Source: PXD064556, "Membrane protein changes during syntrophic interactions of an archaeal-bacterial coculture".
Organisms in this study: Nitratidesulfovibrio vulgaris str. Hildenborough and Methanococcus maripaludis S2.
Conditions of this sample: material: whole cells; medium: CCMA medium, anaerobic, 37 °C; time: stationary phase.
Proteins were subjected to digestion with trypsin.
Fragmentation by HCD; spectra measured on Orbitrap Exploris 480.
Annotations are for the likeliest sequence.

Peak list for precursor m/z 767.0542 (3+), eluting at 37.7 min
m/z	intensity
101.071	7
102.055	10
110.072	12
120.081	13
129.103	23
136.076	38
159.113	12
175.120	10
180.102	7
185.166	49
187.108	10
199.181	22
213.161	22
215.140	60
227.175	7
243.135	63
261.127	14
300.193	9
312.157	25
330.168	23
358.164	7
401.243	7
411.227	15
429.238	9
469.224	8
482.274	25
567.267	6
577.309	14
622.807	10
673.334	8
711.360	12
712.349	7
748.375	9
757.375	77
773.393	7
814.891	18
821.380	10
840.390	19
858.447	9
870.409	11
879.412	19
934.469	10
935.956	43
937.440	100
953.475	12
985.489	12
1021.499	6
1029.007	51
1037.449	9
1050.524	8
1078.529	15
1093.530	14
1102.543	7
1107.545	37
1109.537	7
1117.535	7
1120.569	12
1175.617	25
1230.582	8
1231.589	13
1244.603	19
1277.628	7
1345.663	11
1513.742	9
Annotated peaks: 102.055 is imm(E); 110.072 is imm(H); 120.081 is imm(F); 159.113 is int(SV-CO); 175.120 is y1; 187.108 is int(SV); 215.140 is a2; 243.135 is b2; 312.157 is b3-H2O; 330.168 is b3; 358.164 is int(LED); 401.243 is a4; 411.227 is b4-H2O; 429.238 is b4; 469.224 is y7^2; 567.267 is y4; 577.309 is int(PATHGI); 622.807 is y10^2; 673.334 is y11^2; 748.375 is y13-H2O^2; 757.375 is y13^2; 814.891 is y14^2; 840.390 is y6; 870.409 is y15-H2O^2; 879.412 is y15^2; 935.956 is y16^2; 937.440 is y7; 985.489 is y17^2; 1029.007 is y18^2; 1050.524 is y8; 1093.530 is y19^2; 1107.545 is y9; 1231.589 is b12-H2O; 1244.603 is y10; 1345.663 is y11; 1513.742 is y13
Proposed peptide: IESVLEDPATHGIPSWMFNR
Confidence: 90%
PTMs: none; Calculated monoisotopic mass: 2298.1103 Da; Precursor error: +13.2 ppm; Source protein: Small ribosomal subunit protein uS13 (rps13, Q6LXN1); Protein positions: 64-83; Protein's organism: Methanococcus maripaludis; Precursor neutral mass: 2298.141 Da
Probable co-eluting peptide: IVSMGNKIDVQEYELLNYLENDPHTK/4 at m/z 766.39, with 213.161 is b2; 300.193 is b3; 482.274 is y4; 953.475 is y8; 1230.582 is y10